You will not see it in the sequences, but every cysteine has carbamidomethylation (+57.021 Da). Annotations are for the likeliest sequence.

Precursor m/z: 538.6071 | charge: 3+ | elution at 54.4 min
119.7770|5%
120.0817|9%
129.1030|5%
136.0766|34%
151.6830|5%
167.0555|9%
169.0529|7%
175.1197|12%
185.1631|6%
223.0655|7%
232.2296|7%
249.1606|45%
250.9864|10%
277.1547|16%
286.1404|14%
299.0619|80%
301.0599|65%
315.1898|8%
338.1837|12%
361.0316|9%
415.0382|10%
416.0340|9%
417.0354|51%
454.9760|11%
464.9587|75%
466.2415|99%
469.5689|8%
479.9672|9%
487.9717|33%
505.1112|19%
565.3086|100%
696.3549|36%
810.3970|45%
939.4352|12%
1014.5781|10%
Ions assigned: 565.3086 is y(4) | 466.2415 is y(3) | 249.1606 is a(2) | 810.3970 is y(6) | 696.3549 is y(5) | 136.0766 is imm. Y | 277.1547 is b(2) | 286.1404 is internal VAD | 939.4352 is y(7) | 338.1837 is y(2) | 175.1197 is y(1)
First choice: LYVADLENMVQYR
Confidence: 99%
Runners-up: none in contention
Mods: none; Theoretical neutral mass: 1612.7919 Da; Matched intensity: 48%; Protein match: E3 ubiquitin-protein ligase RNF146 (RNF146, Q9NTX7); Position in protein: 144-156; Taxon: Homo sapiens; Neutral mass: 1612.799 Da; Stretches of unproven order: L1-Y2, V3-L6

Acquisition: The sample originates from Homo sapiens. The fragments were produced by HCD.